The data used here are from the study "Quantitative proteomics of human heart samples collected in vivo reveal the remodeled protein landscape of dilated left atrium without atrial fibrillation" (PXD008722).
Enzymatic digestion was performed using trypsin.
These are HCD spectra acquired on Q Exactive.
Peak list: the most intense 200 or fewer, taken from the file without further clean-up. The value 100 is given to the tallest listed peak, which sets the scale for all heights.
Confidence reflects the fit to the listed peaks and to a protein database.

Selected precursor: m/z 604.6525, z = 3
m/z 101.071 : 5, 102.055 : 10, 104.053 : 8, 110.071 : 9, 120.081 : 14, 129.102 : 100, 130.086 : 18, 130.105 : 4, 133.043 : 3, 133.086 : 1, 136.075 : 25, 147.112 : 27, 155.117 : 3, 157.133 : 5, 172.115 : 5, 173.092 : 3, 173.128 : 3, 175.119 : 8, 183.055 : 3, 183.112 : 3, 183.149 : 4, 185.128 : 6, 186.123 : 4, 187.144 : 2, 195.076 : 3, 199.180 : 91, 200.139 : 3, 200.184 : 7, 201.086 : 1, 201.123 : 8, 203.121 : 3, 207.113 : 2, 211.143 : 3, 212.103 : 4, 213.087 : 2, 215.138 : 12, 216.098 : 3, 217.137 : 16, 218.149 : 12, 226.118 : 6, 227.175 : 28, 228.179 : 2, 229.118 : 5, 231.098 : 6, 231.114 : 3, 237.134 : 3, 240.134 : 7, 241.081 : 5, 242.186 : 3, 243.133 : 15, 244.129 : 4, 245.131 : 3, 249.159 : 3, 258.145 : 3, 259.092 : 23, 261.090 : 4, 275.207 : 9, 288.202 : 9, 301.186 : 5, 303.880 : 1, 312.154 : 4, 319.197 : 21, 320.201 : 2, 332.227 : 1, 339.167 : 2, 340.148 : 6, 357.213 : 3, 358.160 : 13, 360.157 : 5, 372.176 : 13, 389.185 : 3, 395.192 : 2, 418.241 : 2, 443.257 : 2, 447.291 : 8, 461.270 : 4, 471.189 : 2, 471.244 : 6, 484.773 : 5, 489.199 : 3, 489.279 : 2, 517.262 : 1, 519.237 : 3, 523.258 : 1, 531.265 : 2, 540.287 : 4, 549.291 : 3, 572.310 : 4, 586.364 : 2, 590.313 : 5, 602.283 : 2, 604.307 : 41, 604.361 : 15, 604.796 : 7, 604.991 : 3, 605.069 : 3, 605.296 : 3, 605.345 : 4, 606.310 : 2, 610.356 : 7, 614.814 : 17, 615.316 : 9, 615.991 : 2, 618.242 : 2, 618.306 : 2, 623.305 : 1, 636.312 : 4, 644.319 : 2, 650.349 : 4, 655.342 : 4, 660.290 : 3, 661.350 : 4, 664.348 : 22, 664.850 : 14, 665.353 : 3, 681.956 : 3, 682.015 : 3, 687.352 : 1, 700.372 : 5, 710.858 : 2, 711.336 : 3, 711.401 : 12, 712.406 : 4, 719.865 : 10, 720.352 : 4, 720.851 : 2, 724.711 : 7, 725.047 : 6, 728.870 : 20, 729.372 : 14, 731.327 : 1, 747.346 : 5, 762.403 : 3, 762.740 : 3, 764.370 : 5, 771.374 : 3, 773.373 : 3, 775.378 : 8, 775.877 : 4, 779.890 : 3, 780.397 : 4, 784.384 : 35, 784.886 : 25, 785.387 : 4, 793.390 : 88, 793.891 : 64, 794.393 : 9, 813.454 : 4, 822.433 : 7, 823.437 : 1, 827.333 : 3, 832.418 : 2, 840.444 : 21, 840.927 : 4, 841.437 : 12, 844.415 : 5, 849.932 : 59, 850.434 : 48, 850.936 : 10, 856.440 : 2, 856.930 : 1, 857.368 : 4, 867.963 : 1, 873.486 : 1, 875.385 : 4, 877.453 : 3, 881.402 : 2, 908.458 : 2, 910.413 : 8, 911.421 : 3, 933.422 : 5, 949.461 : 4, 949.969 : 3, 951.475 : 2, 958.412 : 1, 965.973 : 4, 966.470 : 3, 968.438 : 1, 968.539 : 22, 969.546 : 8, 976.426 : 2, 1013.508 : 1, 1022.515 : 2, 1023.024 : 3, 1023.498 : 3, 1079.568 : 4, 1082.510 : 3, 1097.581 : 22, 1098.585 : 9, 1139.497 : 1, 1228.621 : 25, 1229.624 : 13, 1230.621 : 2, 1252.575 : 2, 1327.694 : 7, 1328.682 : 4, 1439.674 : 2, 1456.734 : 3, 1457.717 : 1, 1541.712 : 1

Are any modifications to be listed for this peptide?
No, there is none to report.

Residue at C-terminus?
K, that is, lysine.

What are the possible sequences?
1. ILEEVMEKETYKTAK	99%

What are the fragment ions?
129.10: y1-H2O, 199.18: a2, 793.39: y13 2+, 793.89: y13 2+ 13C, 849.93: y14 2+, 850.43: y14 2+ 13C, 784.38: y13-H2O 2+, 227.18: b2, 147.11: y1, 136.08: immonium Y, 1228.62: y10, 784.89: y13-H2O 2+ 13C, 259.09: EE internal, 1097.58: y9, 664.35: y11 2+, 968.54: y8, 319.20: y3, 840.44: y7, 728.87: y12 2+, 130.09: y1-NH3, 614.81: y10 2+, 243.13: LE internal, 729.37: y12 2+ 13C, 664.85: y11 2+ 13C, 358.16: EEV internal, 1229.62: y10 13C, 372.18: LEE internal, 711.40: y6, 218.15: y2, 215.14: LE-CO internal, 719.87: y12-H2O 2+, 102.06: immonium E, 850.94: y14 2+ 13C2, 615.32: y10 2+ 13C, 1098.59: y9 13C, 794.39: y13 2+ 13C2, 447.29: y4, 969.55: y8 13C, 201.12: y2-NH3, 104.05: immonium M, 240.13: EK-H2O internal, 200.18: a2 13C, 610.36: y5, 1327.69: y11, 822.43: y7-H2O, 471.24: LEEV internal, 231.10: ET internal, 340.15: EEV-H2O internal, 484.77: y8 2+, 229.12: EV internal, 844.42: b7, 241.08: EE-H2O internal, 360.16: EVM internal, 301.19: y3-H2O, 785.39: y13-H2O 2+ 13C2, 261.09: ME internal, 720.35: y12-NH3 2+, 840.93: y14-H2O 2+, 540.29: y9-H2O 2+, 655.34: y11-H2O 2+, 1079.57: y9-H2O, 712.41: y6 13C, 130.11: y1-H2O 13C, 173.09: TA internal, 665.35: y11 2+ 13C2, 489.20: EEVM internal, 258.15: EK internal, 549.29: y9 2+, 1456.73: y12, 231.11: VM internal, 200.14: y2-H2O, 389.19: MEK internal, 203.12: VM-CO internal, 720.85: y12-NH3 2+ 13C, 228.18: b2 13C, 213.09: ET-H2O internal, 320.20: y3 13C, 1230.62: y10 13C2, 823.44: y7-H2O 13C
Likely interfering peptide: DNSKNTLYLQM(ox)NSLR/3 at m/z 604.97, with 175.12: y1, 288.20: y2, 489.28: y4, 636.31: y5, 660.29: b6, 764.37: y6, 773.37: b7, 877.45: y7